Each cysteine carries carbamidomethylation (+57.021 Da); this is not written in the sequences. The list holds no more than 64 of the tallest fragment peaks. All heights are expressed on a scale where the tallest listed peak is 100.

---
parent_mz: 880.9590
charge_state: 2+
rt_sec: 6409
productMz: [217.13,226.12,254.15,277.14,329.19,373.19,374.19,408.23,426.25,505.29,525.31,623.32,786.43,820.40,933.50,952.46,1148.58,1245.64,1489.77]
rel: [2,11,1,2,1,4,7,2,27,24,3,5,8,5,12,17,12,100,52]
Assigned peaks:
329.19  y3 +PGR
426.25  y4 +P
525.31  y5 +V
786.43  y7 +NF
933.50  y8 +F
1148.58  y10 +SQ
1245.64  y11 +P
623.32  y11^2+
1489.77  y13 +PF
408.23  y4-H2O
254.15  b3-H2O
What it could be:
* GTLPFPSQFNFVPPGR | 0.99
Modifications: none | Formula: C84H121N21O21 | Matched intensity: 76% | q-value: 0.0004 | Protein match: Chymase (CMA1, P23946) | Protein positions: 127-142 | Neutral mass: 1759.903 Da

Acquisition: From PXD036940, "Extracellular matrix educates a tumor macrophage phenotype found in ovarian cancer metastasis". The material is from Homo sapiens. Sample details: clinical group: ovarian cancer metastasis; extract: ECM enrichment, urea solubilization, trypsin digest. Enzymatic digestion was performed using trypsin. Spectra were acquired on Q Exactive.